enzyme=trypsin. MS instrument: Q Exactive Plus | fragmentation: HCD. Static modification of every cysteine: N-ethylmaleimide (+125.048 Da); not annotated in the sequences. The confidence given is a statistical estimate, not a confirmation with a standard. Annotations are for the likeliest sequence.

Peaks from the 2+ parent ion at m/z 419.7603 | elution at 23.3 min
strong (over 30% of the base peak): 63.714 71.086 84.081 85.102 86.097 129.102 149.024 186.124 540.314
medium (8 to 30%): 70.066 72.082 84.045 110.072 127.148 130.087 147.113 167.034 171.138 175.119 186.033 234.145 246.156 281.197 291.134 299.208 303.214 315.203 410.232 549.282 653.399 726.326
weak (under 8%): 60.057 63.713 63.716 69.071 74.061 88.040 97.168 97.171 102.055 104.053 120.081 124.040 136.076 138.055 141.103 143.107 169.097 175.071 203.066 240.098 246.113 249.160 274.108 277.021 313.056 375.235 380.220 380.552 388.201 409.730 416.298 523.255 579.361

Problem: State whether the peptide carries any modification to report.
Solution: No reportable modification.

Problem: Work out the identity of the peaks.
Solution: y1 +K (147.11), y3 +PA (315.20), y5 +PQ (540.31), y6 +L (653.40), b2 +GK (186.12), b3 +L (299.21), y1-H2O (129.10), y1-NH3 (130.09), b2-NH3 (169.10), b3-H2O (281.20), imm. P (70.07), imm. Q-NH3 (84.05), imm. K-NH3 (84.08), imm. L/I (86.10)

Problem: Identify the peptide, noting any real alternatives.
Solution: GKLPQPAK - 0.95

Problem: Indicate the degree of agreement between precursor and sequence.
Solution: By calculation the m/z is 419.7609, which means an error of -1.4 ppm.

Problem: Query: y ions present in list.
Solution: y1, y3, y5 and y6.

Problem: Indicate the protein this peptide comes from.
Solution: LD11307p (Dmel\CG8545, A1Z909), residues 71 to 78.

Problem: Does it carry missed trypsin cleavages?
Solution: Missed cleavage count: 1; located after K2.